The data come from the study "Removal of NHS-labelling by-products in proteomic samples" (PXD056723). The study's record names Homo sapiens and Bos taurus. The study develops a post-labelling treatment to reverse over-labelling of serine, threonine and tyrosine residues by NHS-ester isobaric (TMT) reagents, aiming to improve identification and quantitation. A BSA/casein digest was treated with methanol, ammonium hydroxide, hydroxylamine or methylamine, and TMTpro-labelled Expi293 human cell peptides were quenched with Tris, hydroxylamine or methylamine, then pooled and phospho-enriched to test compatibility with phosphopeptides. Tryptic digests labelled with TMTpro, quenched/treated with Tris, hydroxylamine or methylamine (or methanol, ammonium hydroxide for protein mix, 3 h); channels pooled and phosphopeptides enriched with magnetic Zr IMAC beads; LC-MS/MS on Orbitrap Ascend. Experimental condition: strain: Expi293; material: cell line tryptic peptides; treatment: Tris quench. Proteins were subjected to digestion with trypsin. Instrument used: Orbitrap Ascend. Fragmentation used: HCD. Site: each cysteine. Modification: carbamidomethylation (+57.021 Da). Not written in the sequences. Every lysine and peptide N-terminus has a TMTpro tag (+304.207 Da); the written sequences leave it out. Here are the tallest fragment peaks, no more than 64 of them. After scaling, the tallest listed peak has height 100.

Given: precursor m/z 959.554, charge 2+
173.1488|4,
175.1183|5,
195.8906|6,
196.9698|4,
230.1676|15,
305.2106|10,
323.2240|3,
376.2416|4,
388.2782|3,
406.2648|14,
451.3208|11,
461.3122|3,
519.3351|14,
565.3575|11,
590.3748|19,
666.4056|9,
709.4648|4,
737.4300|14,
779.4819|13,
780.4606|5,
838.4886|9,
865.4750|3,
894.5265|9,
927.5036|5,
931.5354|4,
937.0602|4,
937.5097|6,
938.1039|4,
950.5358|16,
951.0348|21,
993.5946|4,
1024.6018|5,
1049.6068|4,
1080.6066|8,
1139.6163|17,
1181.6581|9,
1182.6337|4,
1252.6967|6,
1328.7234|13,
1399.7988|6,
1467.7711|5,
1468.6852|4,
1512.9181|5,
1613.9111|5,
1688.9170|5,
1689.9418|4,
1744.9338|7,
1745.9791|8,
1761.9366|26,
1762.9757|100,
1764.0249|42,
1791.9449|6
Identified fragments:
m/z 451.3208: y1
m/z 565.3575: y2
m/z 666.4056: y3
m/z 779.4819: y4
m/z 894.5265: y5
m/z 993.5946: y6
m/z 1080.6066: y7
m/z 1181.6581: y8
m/z 1328.7234: y9
m/z 1399.7988: y10
m/z 406.2648: b1
m/z 519.3351: b2
m/z 590.3748: b3
m/z 838.4886: b5
m/z 1024.6018: b7
m/z 1139.6163: b8
m/z 1252.6967: b9
m/z 1467.7711: b11
m/z 950.5358: parent-H2O++
m/z 951.0348: parent-NH3++
m/z 305.2106: intact tag
Top candidate: TLAFTSVDLTNK (99%)
Elemental formula: C74[13C]14H146N16[15N]4O26; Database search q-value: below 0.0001; Source protein: Acyl-coenzyme A thioesterase 13 (ACOT13, Q9NPJ3); Taxon: Homo sapiens; Stretches of unproven order: none